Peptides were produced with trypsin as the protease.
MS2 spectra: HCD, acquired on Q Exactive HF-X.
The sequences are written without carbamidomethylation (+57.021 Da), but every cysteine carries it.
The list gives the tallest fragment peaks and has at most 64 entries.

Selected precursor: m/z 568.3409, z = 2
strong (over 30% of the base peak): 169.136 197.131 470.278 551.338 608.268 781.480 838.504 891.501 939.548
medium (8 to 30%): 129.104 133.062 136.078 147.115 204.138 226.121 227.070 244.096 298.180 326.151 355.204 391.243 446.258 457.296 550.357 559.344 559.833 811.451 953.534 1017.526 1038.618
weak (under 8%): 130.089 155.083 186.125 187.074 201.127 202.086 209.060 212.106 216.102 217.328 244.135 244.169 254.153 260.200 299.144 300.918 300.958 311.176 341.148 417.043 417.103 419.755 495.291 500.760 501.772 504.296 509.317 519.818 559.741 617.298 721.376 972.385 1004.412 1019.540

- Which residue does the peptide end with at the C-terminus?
  Lysine, written K.

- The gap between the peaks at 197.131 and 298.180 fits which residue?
  Gap of 101.049 observed, consistent with residue mass 101.048 for threonine (T).

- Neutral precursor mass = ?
  The value is 1134.667 Da, the product of (m/z − 1.00728) and 2.

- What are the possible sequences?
  1. PVTGPGNRPLK | secure, 99%

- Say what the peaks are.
  129.104 = y1-H2O; 130.089 = y1-NH3; 147.115 = y1; 155.083 = internal GP; 169.136 = a2; 197.131 = b2; 201.127 = internal VT; 212.106 = internal GPG; 260.200 = y2; 298.180 = b3; 326.151 = internal GPGN; 355.204 = b4; 391.243 = y7²⁺; 419.755 = y8²⁺; 470.278 = y9²⁺; 495.291 = b10²⁺; 519.818 = y10²⁺; 559.833 = precursor-NH3²⁺; 781.480 = y7; 838.504 = y8; 939.548 = y9; 1038.618 = y10

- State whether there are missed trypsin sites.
  None.

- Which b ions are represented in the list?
  b2, b3, b4 and b10.